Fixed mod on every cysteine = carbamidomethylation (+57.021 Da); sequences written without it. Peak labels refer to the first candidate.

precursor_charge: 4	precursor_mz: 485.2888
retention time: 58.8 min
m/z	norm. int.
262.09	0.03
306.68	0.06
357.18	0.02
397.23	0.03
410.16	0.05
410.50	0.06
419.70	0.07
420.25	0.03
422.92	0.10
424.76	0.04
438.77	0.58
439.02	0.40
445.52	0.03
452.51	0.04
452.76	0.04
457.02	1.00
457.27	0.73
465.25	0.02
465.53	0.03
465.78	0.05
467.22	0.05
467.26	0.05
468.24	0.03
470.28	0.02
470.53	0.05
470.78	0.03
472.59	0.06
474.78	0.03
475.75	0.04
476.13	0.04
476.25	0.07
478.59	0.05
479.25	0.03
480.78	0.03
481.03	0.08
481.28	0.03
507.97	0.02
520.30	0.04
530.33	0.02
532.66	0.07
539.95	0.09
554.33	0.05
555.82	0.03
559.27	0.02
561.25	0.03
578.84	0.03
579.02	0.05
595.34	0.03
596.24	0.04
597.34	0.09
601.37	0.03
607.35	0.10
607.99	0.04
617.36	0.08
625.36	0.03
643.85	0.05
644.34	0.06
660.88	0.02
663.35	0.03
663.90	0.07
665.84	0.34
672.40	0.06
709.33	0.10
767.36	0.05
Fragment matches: 530.33 -> y(4); 601.37 -> y(5); 672.40 -> y(6); 578.84 -> y(11)²⁺; 607.35 -> y(12)²⁺; 663.90 -> y(13)²⁺; 532.66 -> y(15)³⁺; 438.77 -> y(16)⁴⁺; 306.68 -> b(5)²⁺; 520.30 -> b(10)²⁺; 555.82 -> b(11)²⁺; 422.92 -> b(12)³⁺; 470.28 -> b(14)³⁺; 507.97 -> b(15)³⁺; 625.36 -> b(12)-NH3²⁺; 660.88 -> b(13)-NH3²⁺; 480.78 -> p-H2O⁴⁺; 481.03 -> p-NH3⁴⁺; 439.02 -> y(16)⁴⁺+i; 481.28 -> p-NH3⁴⁺+i
Likeliest peptide: ADRLRIGGSLARAAIREL
Assignment confidence: high, 99%
PTMs: none
Elemental formula: C82H148N30O24
Theoretical neutral mass: 1937.1283 Da
Error: -1.1 ppm
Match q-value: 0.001
Organism: Chlamydomonas reinhardtii
Residues the ladder does not order: A1-D2, L4-R5, G8-L10, R16-L18

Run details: Species of origin: Chlamydomonas reinhardtii. Sample conditions: run type: fraction series; strain: UTEX 90; material: whole-cell native extract; treatment: DSSO crosslinking (0.5 mM, 1 hour); extract: size exclusion chromatography fraction of native extract; fraction: SEC fraction 6. Protease for the digest: chymotrypsin. Instrument and fragmentation method: Orbitrap Fusion Lumos, CID.